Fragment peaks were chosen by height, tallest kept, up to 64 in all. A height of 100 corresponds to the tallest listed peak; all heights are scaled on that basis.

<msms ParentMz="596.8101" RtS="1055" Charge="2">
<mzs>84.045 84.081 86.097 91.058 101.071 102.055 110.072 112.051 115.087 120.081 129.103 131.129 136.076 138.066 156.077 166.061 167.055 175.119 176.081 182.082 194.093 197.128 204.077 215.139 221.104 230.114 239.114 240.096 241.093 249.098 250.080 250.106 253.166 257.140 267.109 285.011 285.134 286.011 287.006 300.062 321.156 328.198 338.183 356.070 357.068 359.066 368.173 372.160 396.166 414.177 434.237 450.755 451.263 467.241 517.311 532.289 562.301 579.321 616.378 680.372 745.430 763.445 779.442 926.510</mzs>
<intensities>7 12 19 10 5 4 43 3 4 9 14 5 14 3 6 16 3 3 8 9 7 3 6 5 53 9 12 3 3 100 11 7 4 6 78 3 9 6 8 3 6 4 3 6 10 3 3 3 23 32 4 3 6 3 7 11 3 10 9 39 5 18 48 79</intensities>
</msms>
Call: EHFVTQLRY
Confidence: confident
Mods: none
Formula: C55H81N15O15
Source protein: Phospholipase A and acyltransferase 4 (PLAAT4, Q9UL19)
Residues: 114-122
Protein's organism: Homo sapiens
Observed mass: 1191.606 Da
Ion assignments: E-18 immonium (84.045) | L/I immonium (86.097) | Q immonium (101.071) | a1 (102.055) | H immonium (110.072) | F immonium (120.081) | Y immonium (136.076) | y1 (182.082) | internal-TQ (230.114) | a2 (239.114) | b2-18 (249.098) | internal-HF-28 (257.140) | b2 (267.109) | internal-HF (285.134) | y2-17 (321.156) | y2 (338.183) | b3-18 (396.166) | b3 (414.177) | y3-17 (434.237) | y3 (451.263) | y8^2+ (532.289) | y4-17 (562.301) | y4 (579.321) | y5 (680.372) | y6 (779.442) | y7 (926.510)

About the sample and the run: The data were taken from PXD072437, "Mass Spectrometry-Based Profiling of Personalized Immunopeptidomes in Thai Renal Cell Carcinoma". The specimen is from Homo sapiens. Recorded for this sample: material: kidney tumour tissue; clinical group: renal cell carcinoma; extract: HLA class I immunopeptides (W6/32 immunoprecipitation); fraction: 2. Undigested sample; no protease applied. The spectra were recorded on Q Exactive HF.